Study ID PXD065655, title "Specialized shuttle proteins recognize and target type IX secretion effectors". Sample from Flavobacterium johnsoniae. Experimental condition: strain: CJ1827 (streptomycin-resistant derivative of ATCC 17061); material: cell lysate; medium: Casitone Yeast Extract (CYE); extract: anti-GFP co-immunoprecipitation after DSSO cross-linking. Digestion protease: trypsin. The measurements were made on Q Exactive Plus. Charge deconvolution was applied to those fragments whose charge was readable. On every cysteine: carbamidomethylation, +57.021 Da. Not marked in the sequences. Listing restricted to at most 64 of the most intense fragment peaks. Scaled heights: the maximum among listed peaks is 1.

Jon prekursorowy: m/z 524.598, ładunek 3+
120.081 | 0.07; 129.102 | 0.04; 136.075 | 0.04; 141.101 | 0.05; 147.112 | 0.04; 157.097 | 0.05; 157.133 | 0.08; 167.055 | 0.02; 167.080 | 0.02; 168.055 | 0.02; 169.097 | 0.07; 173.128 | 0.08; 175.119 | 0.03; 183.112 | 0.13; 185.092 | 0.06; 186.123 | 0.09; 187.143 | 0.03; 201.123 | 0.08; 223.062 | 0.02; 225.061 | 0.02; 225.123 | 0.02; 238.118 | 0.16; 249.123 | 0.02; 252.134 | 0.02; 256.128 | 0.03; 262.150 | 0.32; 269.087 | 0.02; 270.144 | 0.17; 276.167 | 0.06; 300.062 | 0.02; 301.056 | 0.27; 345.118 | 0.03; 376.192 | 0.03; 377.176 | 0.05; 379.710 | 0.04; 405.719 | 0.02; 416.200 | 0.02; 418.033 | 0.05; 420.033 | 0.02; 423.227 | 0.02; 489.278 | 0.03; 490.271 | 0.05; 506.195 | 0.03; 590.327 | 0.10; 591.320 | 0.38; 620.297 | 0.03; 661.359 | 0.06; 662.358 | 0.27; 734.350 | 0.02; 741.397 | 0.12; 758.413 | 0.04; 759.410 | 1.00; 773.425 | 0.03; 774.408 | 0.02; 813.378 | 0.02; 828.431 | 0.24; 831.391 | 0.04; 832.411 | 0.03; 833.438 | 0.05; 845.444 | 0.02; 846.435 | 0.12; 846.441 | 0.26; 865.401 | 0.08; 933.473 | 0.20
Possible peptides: {"ANGGTLINPNTQDTR": "highly likely"}
Modified residues: none
Formula: C63H106N22O25
Monoisotopic mass: 1570.7699 Da
Intensity explained: 6%
Source protein: Periplasmic chaperone for outer membrane proteins SurA (SAMN05444388_11337, A0A1M5U7T8)
Protein's organism: Flavobacterium johnsoniae
Measured neutral mass: 1570.772 Da
Order not fixed by the main ion series: A1-N8, T11-D13
Annotation: 175.119 y(1) | 276.167 y(2) | 416.200 y(7)++ | 620.297 y(5) | 734.350 y(6) | 741.397 b(8) | 813.378 y(7)-H2O | 831.391 y(7)